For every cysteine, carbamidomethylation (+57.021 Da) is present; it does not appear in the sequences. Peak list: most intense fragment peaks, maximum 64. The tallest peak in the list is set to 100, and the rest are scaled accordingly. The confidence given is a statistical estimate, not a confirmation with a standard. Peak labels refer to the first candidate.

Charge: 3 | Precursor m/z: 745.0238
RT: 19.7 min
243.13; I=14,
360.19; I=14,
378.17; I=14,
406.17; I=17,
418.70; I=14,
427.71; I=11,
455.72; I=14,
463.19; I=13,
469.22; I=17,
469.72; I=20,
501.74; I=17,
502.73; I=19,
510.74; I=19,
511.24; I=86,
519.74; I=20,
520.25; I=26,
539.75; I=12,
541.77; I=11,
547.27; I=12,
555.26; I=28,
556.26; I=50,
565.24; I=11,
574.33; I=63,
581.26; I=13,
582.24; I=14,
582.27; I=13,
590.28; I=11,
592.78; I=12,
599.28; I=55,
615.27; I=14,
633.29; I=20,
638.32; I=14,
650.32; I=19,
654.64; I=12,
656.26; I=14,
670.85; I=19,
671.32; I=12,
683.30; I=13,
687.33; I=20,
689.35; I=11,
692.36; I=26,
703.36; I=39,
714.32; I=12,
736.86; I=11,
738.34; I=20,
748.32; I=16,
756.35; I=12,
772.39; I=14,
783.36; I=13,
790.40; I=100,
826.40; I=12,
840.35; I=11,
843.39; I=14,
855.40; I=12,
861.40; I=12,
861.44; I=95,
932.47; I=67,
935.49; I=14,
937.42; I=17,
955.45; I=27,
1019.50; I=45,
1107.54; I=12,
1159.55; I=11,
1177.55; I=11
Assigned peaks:
- 501.74: y10-NH3++
- 574.33: y5
- 581.26: b7-H2O
- 582.24: b7-NH3
- 599.28: b7
- 703.36: y6
- 772.39: y7-H2O
- 783.36: b9
- 790.40: y7
- 861.44: y8
- 932.47: y9
- 937.42: b11-H2O
- 955.45: b11
- 1019.50: y10
- 1159.55: y12-H2O
First choice: QGPGTSAPSATTASSAASEGTLQR
Chance of being right: 0.90
Also possible: none
Mods: none
Monoisotopic mass: 2232.0618 Da
Explained intensity: 41%
Stretches of unproven order: Q1-A7, P8-S9, A10-T11, T12-S14, G20-R24

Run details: Sample species: Rattus norvegicus. Experimental condition: material: primary oligodendrocyte culture cells; treatment: anti-PAK1 immunoprecipitation; time: 4 days in vitro; extract: PAK1 immunoprecipitate, in-gel trypsin digest. The protein sample was treated with trypsin for digestion. Spectra from timsTOF Pro.